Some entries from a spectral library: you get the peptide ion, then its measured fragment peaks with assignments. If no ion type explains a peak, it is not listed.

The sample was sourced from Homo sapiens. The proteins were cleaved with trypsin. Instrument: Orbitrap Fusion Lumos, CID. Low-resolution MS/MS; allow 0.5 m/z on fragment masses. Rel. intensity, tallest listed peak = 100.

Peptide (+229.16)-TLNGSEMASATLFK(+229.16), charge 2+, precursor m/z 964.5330
376.30 90 y1
523.31 89 y2
524.33 37 y2 isotope
558.35 50 b3
636.42 57 y3
702.48 37 b5
737.51 56 y4
808.62 35 y5
831.40 100 b6
895.54 64 y6
1033.45 70 b8
1034.45 53 b8 isotope
1097.53 32 y8
1120.47 32 b9
1174.57 33 b10-NH3
1191.55 25 b10
1292.68 31 b11
1370.75 28 y11
1388.77 44 b12-NH3
Estimated confidence: 99%

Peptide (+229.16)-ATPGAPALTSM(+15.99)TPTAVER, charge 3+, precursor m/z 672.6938
304.16 38 y2
402.28 15 b2
403.26 30 y3
504.41 17 y9++
505.57 100 b9++
540.10 76 b10-H2O++
613.29 29 b11-H2O++
627.36 85 b5
654.34 14 y6-H2O
695.81 25 y13++
772.12 14 b14++
773.39 51 y7
795.47 43 b7
808.06 15 y16++
902.45 19 y8-H2O
908.54 31 b8
920.45 21 y8
921.38 22 b17++
989.47 20 y9-H2O
990.50 23 y9-NH3
1007.46 20 y9
1009.58 28 b9
1090.54 14 y10-H2O
1091.55 16 y10-NH3
1108.54 12 y10
Estimated confidence: 99%